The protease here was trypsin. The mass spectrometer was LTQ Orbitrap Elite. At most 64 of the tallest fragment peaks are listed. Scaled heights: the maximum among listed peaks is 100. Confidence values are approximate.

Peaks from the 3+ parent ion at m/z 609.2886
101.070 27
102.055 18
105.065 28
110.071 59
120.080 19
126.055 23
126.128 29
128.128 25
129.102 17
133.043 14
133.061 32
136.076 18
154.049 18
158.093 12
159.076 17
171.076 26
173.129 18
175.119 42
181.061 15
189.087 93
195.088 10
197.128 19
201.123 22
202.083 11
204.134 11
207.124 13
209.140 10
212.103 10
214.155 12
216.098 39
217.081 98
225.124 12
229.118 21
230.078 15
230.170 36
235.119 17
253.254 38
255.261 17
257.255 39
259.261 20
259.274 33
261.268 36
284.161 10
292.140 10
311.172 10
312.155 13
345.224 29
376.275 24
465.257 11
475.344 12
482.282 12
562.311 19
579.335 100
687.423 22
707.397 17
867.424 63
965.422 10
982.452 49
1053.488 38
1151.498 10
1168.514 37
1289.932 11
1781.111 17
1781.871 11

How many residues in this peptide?
Peptide length = 16 residues.

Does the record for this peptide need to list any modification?
Yes. Present: deamidation on N9 and carbamidomethylation on C10.

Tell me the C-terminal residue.
Arginine, written R.

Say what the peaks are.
[(175.119, "y1"), (345.224, "y3"), (482.282, "y4"), (579.335, "y5"), (707.397, "y6"), (867.424, "y7"), (982.452, "y8"), (1053.488, "y9"), (1168.514, "y10"), (217.081, "b2"), (158.093, "y1-NH3"), (465.257, "y4-NH3"), (562.311, "y5-NH3"), (965.422, "y8-NH3"), (1151.498, "y10-NH3"), (312.155, "b3-H2O"), (189.087, "a2"), (173.129, "int. IS-CO"), (195.088, "int. HG"), (201.123, "int. IS"), (207.124, "int. PH-CO"), (216.098, "int. SQ"), (229.118, "int. LD"), (235.119, "int. PH"), (292.140, "int. PHG"), (101.070, "imm(Q)"), (102.055, "imm(E)"), (110.071, "imm(H)"), (133.043, "imm(C(cam))")]

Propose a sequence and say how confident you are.
SEISQLDAN[Deamidated]C[Carbamidomethyl]QPHGIR
Est. probability: 99%

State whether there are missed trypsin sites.
There are none.

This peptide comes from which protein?
KH domain-containing, RNA-binding, signal transduction-associated protein 2 (MGAL_10B024109, A0A8B6BSC1), residues 67 to 82; the same sequence is also encoded elsewhere (other genes: 1).